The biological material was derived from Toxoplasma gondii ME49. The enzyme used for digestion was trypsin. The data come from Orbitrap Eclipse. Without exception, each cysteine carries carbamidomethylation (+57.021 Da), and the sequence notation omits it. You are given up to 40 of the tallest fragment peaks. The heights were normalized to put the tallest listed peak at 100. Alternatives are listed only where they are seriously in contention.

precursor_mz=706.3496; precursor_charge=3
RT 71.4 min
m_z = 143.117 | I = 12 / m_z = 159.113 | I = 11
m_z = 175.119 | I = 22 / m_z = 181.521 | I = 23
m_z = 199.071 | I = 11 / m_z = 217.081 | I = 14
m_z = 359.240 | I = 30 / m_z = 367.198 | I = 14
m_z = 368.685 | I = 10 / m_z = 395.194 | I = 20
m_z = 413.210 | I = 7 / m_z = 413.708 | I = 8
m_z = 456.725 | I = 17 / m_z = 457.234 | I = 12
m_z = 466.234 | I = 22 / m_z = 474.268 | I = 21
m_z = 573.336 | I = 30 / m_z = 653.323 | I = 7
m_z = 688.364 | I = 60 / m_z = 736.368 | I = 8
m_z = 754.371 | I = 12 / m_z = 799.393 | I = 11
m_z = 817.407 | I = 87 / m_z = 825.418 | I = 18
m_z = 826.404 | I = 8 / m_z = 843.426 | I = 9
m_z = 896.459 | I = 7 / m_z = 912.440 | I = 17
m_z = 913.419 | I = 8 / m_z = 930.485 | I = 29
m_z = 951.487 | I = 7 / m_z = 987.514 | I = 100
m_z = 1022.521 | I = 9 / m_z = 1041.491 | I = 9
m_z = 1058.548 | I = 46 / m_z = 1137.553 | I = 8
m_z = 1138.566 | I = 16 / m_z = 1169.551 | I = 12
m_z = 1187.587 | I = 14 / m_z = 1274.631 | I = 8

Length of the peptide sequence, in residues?
A total of 21 residues.

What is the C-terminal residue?
Arginine, i.e. R.

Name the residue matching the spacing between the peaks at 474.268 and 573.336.
gap=99.068; residue=valine (V); residue mass=99.068

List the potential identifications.
QPSVASTTASEAGLEDVDAIR
Confidence in the match: 99%
Alternatives: none

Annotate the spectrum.
175.119 = y1+ | 359.240 = y3+ | 474.268 = y4+ | 573.336 = y5+ | 688.364 = y6+ | 817.407 = y7+ | 930.485 = y8+ | 987.514 = y9+ | 1058.548 = y10+ | 1187.587 = y11+ | 1274.631 = y12+ | 843.426 = b9+ | 799.393 = y7-H2O+ | 395.194 = b4-NH3+ | 466.234 = b5-NH3+ | 653.323 = b7-H2O+ | 754.371 = b8-H2O+ | 825.418 = b9-H2O+ | 912.440 = b10-H2O+ | 1041.491 = b11-H2O+ | 1169.551 = b13-H2O+ | 199.071 = SE-H2O internal | 217.081 = SE internal | 457.234 = LEDV internal

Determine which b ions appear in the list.
b9.

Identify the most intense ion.
The peak at m/z 987.514 is the ion y9+, which here means the last 9 residues (GLEDVDAIR), charge 1+.